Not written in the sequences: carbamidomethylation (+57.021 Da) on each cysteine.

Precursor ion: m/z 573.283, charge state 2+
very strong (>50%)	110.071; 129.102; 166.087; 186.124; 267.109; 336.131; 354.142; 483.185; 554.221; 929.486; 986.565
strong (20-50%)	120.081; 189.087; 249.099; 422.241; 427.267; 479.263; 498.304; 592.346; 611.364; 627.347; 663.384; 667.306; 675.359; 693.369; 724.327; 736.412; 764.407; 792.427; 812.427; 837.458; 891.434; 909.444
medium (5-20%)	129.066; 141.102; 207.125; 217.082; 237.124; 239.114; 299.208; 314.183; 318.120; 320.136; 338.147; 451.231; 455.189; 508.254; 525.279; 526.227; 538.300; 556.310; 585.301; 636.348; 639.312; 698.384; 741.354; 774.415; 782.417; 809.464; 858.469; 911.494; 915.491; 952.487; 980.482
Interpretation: SEHEALGKGAF
Reliability: confident, 99%
Modifications: none
Theoretical neutral mass: 1144.5513 Da
Matched intensity: 66%
Protein's organism: Caenorhabditis elegans
Precursor neutral mass: 1144.551 Da
What each peak is: 166.087 (y1 +F), 237.124 (y2 +A), 422.241 (y4 +KG), 479.263 (y5 +G), 592.346 (y6 +L), 663.384 (y7 +A), 792.427 (y8 +E), 929.486 (y9 +H), 217.082 (b2 +SE), 354.142 (b3 +H), 483.185 (b4 +E), 554.221 (b5 +A), 667.306 (b6 +L), 724.327 (b7 +G), 909.444 (b9 +KG), 980.482 (b10 +A), 774.415 (y8-H2O), 336.131 (b3-H2O), 891.434 (b9-H2O), 189.087 (a2), 455.189 (a4), 526.227 (a5), 639.312 (a6), 952.487 (a10), 129.066 (int(GA)), 186.124 (int(GK)), 239.114 (int(EH-CO)), 249.099 (int(EH-H2O)), 267.109 (int(EH)), 299.208 (int(LGK)), 314.183 (int(GKGA)), 320.136 (int(HEA-H2O)), 338.147 (int(HEA)), 451.231 (int(HEAL)), 110.071 (H immonium), 120.081 (F immonium)

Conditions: Biological source: Caenorhabditis elegans. The sample: strain: syp-4::ha(ie29); gfp::cosa-1(meIs8); genotype: HA-tagged SYP-4, GFP-tagged COSA-1; material: meiotic nuclei from germline; time: young adult (48 hours after L1); medium: peptone-enriched nematode growth medium with E. coli OP50; treatment: bait: anti-HA antibody (SYP-4::HA); extract: anti-HA immunoprecipitation, in-gel digestion. The proteins had been digested by chymotrypsin.